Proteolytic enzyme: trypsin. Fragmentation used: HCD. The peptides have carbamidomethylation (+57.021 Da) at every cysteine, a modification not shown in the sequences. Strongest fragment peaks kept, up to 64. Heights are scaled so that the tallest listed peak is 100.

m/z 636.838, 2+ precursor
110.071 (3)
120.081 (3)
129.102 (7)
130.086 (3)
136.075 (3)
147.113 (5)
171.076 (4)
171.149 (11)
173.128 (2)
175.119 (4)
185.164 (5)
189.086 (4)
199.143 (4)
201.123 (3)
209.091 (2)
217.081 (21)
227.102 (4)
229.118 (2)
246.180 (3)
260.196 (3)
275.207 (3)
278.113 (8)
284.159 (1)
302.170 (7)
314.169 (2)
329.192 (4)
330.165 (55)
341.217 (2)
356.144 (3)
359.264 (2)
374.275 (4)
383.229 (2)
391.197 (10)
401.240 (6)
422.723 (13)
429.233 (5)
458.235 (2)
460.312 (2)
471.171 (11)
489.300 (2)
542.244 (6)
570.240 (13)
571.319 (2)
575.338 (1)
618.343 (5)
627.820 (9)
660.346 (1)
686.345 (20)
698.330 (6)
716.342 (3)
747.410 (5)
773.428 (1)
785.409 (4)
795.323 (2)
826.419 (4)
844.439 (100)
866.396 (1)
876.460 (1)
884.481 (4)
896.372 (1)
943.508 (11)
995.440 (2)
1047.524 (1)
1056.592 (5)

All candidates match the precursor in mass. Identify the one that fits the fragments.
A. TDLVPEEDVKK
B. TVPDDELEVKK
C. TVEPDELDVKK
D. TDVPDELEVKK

TDLVPEEDVKK, option A.

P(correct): 99%
Peaks accounted for: y1 at 147.113 | y2 at 275.207 | y3 at 374.275 | y4 at 489.300 | y5 at 618.343 | y7 at 844.439 | y7^2 at 422.723 | y8 at 943.508 | y9 at 1056.592 | b2 at 217.081 | b3 at 330.165 | b4 at 429.233 | y1-18 at 129.102 | y1-17 at 130.086 | a2 at 189.086 | a3 at 302.170 | a4 at 401.240 | DL-28 internal at 201.123 | PE-18 internal at 209.091 | PE internal at 227.102 | DL internal at 229.118 | PEE internal at 356.144 | PEED internal at 471.171 | PEEDV internal at 570.240 | PEEDVK internal at 698.330